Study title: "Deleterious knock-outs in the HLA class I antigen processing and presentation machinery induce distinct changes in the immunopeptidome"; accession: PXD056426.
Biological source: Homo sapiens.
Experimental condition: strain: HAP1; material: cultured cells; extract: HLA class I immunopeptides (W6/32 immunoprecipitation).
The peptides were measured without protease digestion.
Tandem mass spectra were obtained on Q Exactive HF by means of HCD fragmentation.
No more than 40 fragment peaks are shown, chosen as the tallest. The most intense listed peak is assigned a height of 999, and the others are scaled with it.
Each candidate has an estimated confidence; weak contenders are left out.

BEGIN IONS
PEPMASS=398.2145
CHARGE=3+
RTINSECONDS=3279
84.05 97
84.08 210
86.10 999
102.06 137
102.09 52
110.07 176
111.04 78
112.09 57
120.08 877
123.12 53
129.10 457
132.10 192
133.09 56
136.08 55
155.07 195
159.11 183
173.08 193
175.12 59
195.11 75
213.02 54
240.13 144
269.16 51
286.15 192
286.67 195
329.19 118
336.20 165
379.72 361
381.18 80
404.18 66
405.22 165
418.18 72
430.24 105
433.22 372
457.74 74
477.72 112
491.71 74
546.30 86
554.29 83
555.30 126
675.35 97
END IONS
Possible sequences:
1. REFLEKEEL [99%]
Molecular formula: C53H85N13O18; Calculated mass: 1191.6136 Da; Bonds covered: 5 of 8; Protein's organism: Homo sapiens; Measured neutral mass: 1191.622 Da; Order not fixed by the main ion series: R1-E2, K6-E8
Peaks accounted for: 132.10 [y1], 286.15 [b2], 433.22 [b3], 546.30 [b4], 675.35 [b5], 457.74 [b7-H2O++], 405.22 [a3], 84.05 [imm(E-H2O)], 84.08 [imm(K-NH3)], 86.10 [imm(L/I)], 102.06 [imm(E)], 112.09 [imm(R-NH3)], 120.08 [imm(F)]